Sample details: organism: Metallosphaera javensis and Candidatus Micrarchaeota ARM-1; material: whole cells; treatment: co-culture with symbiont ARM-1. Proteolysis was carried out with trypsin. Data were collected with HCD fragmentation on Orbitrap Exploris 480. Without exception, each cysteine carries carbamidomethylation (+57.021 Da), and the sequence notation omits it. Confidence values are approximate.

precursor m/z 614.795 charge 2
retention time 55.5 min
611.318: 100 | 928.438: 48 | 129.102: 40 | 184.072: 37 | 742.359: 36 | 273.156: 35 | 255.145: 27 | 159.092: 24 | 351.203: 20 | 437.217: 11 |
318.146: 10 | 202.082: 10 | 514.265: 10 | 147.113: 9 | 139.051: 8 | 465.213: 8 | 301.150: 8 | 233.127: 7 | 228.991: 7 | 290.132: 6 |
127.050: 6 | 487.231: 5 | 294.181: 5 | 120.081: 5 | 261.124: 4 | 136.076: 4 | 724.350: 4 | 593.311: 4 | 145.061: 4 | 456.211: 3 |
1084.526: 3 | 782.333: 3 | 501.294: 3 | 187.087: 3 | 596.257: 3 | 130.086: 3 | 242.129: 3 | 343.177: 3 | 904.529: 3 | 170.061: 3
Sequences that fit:
  GSGVWMPYGFK 99%
PTMs: none | Chemical formula: C59H81N13O14S | Observed mass: 1227.575 Da
Fragment assignments:
611.318: 100 [y5] | 928.438: 48 [y7] | 129.102: 40 [y1-H2O] | 184.072: 37 [b3-H2O] | 742.359: 36 [y6] | 273.156: 35 [a4] | 255.145: 27 [unknown] | 159.092: 24 [W immonium] | 351.203: 20 [y3] | 437.217: 11 [unknown] |
318.146: 10 [PYG internal] | 202.082: 10 [b3] | 514.265: 10 [y4] | 147.113: 9 [y1] | 139.051: 8 [unknown] | 465.213: 8 [PYGF internal] | 301.150: 8 [b4] | 233.127: 7 [PY-CO internal] | 228.991: 7 [unknown] | 290.132: 6 [unknown] |
127.050: 6 [b2-H2O] | 487.231: 5 [b5] | 294.181: 5 [y2] | 120.081: 5 [F immonium] | 261.124: 4 [PY internal] | 136.076: 4 [Y immonium] | 724.350: 4 [unknown] | 593.311: 4 [unknown] | 145.061: 4 [b2] | 456.211: 3 [y7-NH3 2+] |
1084.526: 3 [y9] | 782.333: 3 [unknown] | 501.294: 3 [unknown] | 187.087: 3 [unknown] | 596.257: 3 [unknown] | 130.086: 3 [y1-NH3] | 242.129: 3 [unknown] | 343.177: 3 [GVW internal] | 904.529: 3 [unknown] | 170.061: 3 [unknown]